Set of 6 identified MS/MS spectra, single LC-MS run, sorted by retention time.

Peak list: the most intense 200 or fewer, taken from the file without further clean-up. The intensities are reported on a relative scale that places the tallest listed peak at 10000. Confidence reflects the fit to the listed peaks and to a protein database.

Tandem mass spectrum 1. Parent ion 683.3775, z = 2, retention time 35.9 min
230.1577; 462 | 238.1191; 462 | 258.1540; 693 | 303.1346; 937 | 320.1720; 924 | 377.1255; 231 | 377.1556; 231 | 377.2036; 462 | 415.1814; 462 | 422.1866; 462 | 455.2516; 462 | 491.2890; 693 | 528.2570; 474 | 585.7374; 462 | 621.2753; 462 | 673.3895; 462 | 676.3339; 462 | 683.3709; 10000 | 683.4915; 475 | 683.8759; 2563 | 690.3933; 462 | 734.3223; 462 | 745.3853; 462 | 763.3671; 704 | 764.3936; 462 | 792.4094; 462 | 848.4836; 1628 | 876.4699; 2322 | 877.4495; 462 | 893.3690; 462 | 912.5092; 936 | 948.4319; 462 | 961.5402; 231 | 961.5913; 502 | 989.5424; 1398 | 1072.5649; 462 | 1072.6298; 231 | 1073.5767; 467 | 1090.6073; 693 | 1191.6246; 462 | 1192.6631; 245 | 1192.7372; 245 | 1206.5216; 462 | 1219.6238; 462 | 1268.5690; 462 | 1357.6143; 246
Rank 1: YRPGTTSILTEK
Conf.: 0.90
Next best: none found
Share of listed intensity explained: 58%
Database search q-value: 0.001
Marked peaks:
  320.1720 b2
  377.2036 y3
  673.3895 y6-NH3
  676.3339 b6
  683.3709 parent²⁺
  683.8759 parent²⁺ 13C
  690.3933 y6
  763.3671 b7
  876.4699 b8
  989.5424 b9
  1072.5649 b10-H2O
  1073.5767 b10-NH3
  1090.6073 b10
  1219.6238 b11

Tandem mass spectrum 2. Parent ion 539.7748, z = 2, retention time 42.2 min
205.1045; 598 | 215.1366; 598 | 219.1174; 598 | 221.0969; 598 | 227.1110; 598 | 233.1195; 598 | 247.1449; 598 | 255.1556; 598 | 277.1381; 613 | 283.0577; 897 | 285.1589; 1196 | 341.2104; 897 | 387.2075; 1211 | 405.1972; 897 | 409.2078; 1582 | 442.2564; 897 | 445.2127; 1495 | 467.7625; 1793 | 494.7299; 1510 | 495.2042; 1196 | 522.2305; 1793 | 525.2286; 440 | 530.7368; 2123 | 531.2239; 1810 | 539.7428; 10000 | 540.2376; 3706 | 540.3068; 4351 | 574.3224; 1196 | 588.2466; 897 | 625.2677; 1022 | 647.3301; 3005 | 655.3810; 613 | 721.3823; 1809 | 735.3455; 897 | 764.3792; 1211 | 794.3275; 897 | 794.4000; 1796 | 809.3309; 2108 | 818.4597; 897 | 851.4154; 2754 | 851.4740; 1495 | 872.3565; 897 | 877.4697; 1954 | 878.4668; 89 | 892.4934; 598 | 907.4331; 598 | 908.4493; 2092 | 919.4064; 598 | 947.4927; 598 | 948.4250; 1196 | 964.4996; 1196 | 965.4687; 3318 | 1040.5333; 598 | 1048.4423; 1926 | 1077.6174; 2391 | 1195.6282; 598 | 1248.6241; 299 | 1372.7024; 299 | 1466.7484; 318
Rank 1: INGFAIQC(+57.02)R
Conf.: 0.95
Next best: none found
Share of listed intensity explained: 16%
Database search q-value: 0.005
Marked peaks:
  285.1589 b3
  647.3301 y5
  794.4000 y6
  851.4154 y7
  948.4250 y8-NH3
  965.4687 y8

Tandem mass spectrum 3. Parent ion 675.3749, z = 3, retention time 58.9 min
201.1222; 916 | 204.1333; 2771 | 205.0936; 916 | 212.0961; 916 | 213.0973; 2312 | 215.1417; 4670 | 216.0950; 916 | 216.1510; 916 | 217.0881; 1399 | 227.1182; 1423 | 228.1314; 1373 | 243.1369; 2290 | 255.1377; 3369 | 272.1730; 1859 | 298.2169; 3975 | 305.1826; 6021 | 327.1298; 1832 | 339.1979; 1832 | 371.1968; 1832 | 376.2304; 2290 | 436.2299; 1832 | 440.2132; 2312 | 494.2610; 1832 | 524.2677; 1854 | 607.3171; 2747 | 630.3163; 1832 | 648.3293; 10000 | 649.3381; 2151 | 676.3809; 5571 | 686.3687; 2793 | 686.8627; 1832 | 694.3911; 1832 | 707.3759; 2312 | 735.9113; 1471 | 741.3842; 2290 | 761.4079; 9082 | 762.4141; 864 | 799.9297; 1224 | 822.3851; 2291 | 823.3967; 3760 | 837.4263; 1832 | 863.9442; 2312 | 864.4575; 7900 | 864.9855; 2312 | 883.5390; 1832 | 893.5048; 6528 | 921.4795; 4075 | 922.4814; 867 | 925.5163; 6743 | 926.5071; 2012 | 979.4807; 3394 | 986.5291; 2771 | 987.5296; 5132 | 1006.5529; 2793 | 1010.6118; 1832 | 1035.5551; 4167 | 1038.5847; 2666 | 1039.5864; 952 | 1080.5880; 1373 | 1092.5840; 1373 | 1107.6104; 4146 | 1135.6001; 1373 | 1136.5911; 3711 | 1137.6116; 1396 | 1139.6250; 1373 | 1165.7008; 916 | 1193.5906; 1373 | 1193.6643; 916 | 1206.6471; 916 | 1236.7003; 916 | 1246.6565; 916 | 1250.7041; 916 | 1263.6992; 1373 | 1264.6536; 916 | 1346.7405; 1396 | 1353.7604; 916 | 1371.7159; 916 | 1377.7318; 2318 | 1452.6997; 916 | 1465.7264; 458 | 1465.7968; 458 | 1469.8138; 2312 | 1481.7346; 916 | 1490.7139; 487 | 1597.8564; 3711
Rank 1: ALLEQVDRLPQLGGGTATGK
Conf.: 0.90
Next best: none found
Share of listed intensity explained: 32%
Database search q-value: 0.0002
Marked peaks:
  204.1333 y2
  216.0950 internal GGT
  228.1314 internal LGG
  298.2169 b3
  305.1826 y3
  436.2299 y10-H2O²⁺
  630.3163 y8-H2O
  648.3293 y8
  649.3381 y8 13C
  761.4079 y9
  762.4141 y9 13C
  863.9442 y17²⁺
  925.5163 b8
  986.5291 y11
  1038.5847 b9
  1039.5864 b9 13C
  1246.6565 b11-NH3
  1263.6992 b11
  1469.8138 y15
  1597.8564 y16

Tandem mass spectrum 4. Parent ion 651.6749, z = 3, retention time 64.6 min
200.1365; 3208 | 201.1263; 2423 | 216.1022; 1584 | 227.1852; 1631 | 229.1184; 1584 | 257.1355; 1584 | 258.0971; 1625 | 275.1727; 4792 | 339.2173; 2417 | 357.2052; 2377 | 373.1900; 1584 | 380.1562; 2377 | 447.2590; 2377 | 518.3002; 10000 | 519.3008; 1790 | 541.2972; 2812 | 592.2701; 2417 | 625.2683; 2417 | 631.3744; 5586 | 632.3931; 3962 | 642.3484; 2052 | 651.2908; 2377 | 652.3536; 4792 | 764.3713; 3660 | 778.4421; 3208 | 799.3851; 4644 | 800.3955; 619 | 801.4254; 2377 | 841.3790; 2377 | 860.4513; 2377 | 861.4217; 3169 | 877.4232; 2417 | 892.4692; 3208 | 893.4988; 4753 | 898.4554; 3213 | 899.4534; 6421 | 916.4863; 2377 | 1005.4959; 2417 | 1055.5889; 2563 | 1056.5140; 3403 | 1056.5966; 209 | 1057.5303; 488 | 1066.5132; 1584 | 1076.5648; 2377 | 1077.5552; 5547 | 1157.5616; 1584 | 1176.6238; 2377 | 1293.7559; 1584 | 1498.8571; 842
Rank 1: AKEVNQEVYNFLATAGAK
Conf.: 0.90
Next best: none found
Share of listed intensity explained: 36%
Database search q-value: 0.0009
Marked peaks:
  200.1365 b2
  201.1263 y2-NH3
  275.1727 y3
  447.2590 y5
  518.3002 y6
  519.3008 y6 13C
  631.3744 y7
  778.4421 y8
  799.3851 b7
  800.3955 b7 13C
  877.4232 y16²⁺
  892.4692 y9
  898.4554 b8
  1157.5616 b10-H2O

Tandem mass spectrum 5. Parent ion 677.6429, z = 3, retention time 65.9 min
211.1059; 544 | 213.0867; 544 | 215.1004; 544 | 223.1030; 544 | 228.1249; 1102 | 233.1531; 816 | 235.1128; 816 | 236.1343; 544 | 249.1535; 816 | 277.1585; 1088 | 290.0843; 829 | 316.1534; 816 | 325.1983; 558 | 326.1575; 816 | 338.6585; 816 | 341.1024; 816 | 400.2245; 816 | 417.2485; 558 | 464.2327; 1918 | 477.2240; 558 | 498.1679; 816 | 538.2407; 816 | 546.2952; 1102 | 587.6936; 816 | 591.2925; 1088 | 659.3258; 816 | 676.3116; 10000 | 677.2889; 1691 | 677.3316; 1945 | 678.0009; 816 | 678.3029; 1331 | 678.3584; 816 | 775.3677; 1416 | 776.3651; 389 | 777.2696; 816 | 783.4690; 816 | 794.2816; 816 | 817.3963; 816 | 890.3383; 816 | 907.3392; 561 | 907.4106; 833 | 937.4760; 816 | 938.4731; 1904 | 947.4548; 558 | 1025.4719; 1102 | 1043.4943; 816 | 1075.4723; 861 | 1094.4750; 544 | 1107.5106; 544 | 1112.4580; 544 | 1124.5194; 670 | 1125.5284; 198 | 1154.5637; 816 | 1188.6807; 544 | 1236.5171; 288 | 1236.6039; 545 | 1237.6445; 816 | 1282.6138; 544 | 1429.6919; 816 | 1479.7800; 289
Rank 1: DNQDGTYLVSYVPDMTGR
Conf.: 0.90
Next best: none found
Share of listed intensity explained: 21%
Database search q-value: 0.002
Marked peaks:
  338.6585 y6²⁺
  341.1024 b3-NH3
  464.2327 y4
  775.3677 y7
  776.3651 y7 13C
  777.2696 b7-NH3
  794.2816 b7
  890.3383 b8-NH3
  1025.4719 y9
  1075.4723 b10-H2O
  1107.5106 y10-NH3
  1124.5194 y10
  1125.5284 y10 13C
  1237.6445 y11

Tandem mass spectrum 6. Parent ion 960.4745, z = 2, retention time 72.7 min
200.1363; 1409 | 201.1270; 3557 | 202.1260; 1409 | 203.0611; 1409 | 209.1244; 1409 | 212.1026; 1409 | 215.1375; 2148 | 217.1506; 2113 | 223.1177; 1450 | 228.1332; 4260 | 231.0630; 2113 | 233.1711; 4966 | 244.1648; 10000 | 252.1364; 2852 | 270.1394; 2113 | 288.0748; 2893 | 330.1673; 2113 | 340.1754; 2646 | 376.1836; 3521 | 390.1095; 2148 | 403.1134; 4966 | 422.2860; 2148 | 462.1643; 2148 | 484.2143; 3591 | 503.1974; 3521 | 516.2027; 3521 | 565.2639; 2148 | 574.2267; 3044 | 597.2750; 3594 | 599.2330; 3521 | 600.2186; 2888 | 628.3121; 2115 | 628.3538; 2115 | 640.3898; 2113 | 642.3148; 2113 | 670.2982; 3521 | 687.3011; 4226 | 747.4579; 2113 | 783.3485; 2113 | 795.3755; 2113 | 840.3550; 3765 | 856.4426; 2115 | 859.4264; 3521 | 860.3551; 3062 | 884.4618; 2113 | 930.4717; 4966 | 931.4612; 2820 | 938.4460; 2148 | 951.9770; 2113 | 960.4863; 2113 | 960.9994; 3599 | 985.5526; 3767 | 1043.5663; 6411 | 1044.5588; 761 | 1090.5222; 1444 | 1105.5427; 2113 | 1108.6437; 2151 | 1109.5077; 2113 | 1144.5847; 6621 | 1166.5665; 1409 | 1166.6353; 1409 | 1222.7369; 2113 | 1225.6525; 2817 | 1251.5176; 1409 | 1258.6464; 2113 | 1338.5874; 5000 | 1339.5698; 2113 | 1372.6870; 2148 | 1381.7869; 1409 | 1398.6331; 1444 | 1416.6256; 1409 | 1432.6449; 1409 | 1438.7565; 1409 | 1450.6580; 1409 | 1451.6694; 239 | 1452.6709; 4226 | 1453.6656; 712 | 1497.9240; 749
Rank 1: FLDGDDLTLADC(+57.02)NLLPK
Conf.: 0.90
Next best: none found
Share of listed intensity explained: 19%
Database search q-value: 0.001
Marked peaks:
  244.1648 y2
  376.1836 b3
  859.4264 y7
  930.4717 y8
  951.9770 parent-NH3²⁺
  1043.5663 y9
  1144.5847 y10
  1372.6870 y12

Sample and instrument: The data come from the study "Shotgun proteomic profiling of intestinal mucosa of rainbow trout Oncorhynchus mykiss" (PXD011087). organism=Oncorhynchus mykiss. Sample details: material: posterior intestinal mucosa; treatment: mock exposure (sterile tryptic soya broth); time: 3 days post exposure; extract: FASP tryptic digest. Digestion protease: trypsin. Which instrument? TripleTOF 5600.